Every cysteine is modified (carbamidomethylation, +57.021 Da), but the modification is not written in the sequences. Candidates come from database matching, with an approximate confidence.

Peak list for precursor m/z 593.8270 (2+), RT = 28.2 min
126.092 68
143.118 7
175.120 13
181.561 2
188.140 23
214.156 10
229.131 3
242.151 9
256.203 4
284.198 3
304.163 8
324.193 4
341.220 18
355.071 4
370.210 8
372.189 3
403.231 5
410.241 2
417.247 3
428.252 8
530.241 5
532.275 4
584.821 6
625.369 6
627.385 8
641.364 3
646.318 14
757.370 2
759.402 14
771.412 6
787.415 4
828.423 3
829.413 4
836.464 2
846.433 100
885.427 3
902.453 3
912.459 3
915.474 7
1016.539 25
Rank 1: K[+42.0106]K[+42.0106]SLNEVER
Estimated probability: 90%
Modifications: acetylation on K1 and acetylation on K2
Molecular formula: C50H87N15O18
Mass error: +3.4 ppm
Cleavages seen: 8 of 8
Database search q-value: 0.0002
Taxon: Saccharomyces cerevisiae
Neutral mass: 1185.639 Da
Matched peaks: 126.092 -> Imm-K(ac)-NH3 | 143.118 -> a1 | 175.120 -> y1 | 304.163 -> y2 | 324.193 -> b2-NH3 | 341.220 -> b2 | 403.231 -> y3 | 410.241 -> b3-H2O | 428.252 -> b3 | 532.275 -> y4 | 584.821 -> precursor-H2O(2+) | 646.318 -> y5 | 759.402 -> y6 | 828.423 -> y7-H2O | 829.413 -> y7-NH3 | 846.433 -> y7 | 1016.539 -> y8

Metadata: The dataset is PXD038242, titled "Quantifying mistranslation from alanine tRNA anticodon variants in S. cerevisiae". Organism of origin: Saccharomyces cerevisiae. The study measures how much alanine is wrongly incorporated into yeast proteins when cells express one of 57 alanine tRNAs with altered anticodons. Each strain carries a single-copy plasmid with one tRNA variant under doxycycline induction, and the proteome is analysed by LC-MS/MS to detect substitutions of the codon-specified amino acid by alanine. Conditions of this sample: material: cells; medium: medium lacking leucine and uracil. Digestion protease: trypsin. Spectra from Orbitrap Eclipse, fragmentation method HCD.